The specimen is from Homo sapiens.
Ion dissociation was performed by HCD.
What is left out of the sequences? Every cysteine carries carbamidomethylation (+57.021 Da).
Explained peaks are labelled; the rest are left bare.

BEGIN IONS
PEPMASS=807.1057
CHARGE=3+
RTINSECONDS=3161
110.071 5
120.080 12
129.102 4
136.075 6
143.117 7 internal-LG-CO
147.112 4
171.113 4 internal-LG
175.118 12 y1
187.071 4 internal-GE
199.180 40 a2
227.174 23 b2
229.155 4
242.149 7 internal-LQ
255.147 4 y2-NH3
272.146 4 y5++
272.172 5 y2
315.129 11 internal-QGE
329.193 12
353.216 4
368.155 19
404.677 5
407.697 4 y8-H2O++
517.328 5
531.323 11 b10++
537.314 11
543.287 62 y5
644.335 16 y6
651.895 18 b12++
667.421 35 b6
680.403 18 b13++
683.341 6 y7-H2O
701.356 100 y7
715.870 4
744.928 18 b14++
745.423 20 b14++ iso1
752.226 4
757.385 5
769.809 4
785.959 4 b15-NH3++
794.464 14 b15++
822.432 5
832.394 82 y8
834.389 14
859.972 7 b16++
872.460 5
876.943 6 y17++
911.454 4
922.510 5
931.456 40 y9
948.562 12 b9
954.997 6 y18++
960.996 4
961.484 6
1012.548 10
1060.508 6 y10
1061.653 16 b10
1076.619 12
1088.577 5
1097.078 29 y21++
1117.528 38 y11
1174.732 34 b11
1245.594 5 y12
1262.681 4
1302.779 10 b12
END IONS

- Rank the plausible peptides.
    LLGNLRPPSLLQGEVMGTPSSPR (confidence 0.99)